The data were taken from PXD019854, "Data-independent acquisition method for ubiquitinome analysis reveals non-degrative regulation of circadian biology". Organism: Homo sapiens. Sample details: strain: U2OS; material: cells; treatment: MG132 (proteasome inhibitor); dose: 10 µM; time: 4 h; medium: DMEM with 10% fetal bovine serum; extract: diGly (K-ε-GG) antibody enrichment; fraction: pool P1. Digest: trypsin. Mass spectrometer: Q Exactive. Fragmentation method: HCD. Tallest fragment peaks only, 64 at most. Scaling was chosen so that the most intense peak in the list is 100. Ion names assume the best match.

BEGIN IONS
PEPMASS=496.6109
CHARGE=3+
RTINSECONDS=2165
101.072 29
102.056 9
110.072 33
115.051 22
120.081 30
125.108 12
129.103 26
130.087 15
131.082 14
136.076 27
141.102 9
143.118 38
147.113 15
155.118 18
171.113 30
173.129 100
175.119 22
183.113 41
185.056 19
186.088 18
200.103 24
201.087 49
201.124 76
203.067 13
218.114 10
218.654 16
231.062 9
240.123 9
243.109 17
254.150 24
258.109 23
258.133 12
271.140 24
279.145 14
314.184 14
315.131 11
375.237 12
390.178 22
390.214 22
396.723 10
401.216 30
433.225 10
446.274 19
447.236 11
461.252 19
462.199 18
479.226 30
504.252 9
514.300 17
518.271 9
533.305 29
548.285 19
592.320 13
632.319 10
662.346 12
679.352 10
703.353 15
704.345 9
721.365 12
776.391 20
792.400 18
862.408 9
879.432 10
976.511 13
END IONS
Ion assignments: 175.12 (y1 +R); 375.24 (y3 +SL); 446.27 (y4 +A); 533.31 (y5 +S); 662.35 (y6 +E); 776.39 (y7 +N); 976.51 (y9 +TV); 171.11 (b2 +VA); 143.12 (a2); 102.06 (imm E)
Top candidate: VAVK[GG]TVNESASLR [0.99]
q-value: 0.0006; Species: Homo sapiens; Observed mass: 1486.811 Da; Residues the ladder does not order: V1-A2, V3-K4, T5-V6, S11-L12